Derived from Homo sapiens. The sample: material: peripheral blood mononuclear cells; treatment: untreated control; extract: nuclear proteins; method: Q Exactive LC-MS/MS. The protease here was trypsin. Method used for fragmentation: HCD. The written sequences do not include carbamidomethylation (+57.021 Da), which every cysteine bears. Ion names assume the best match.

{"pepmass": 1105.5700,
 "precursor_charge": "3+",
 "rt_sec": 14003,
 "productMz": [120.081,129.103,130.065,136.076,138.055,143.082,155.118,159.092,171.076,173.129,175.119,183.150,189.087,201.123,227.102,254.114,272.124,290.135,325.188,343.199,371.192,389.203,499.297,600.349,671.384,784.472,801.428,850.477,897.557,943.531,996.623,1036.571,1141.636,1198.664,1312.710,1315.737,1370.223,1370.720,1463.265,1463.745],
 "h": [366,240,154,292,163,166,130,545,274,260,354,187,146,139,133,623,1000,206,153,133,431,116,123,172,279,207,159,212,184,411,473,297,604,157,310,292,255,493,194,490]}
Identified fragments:
| m/z | ion |
|---|---|
| 175.119 | y1 |
| 499.297 | y5 |
| 600.349 | y6 |
| 671.384 | y7 |
| 784.472 | y8 |
| 897.557 | y9 |
| 996.623 | y10 |
| 1315.737 | y13 |
| 850.477 | y16 2+ |
| 943.531 | y18 2+ |
| 1036.571 | y19 2+ |
| 1141.636 | y21 2+ |
| 1198.664 | y22 2+ |
| 1312.710 | y24 2+ |
| 1370.223 | y25 2+ |
| 1463.265 | y26 2+ |
| 189.087 | b2 |
| 290.135 | b3 |
| 389.203 | b4 |
| 171.076 | b2-H2O |
| 272.124 | b3-H2O |
| 371.192 | b4-H2O |
| 173.129 | int. TV-CO |
| 201.123 | int. TV |
| 325.188 | int. NPI |
| 343.199 | int. LATG |
| 120.081 | imm. F |
| 159.092 | imm. W |
| 1370.720 | y25 2+ M+1 |
Likeliest peptide: TSTVWDNNNPIWSVRLDFGDVLLATGGPLR with an M+1 precursor
Estimated confidence: 80%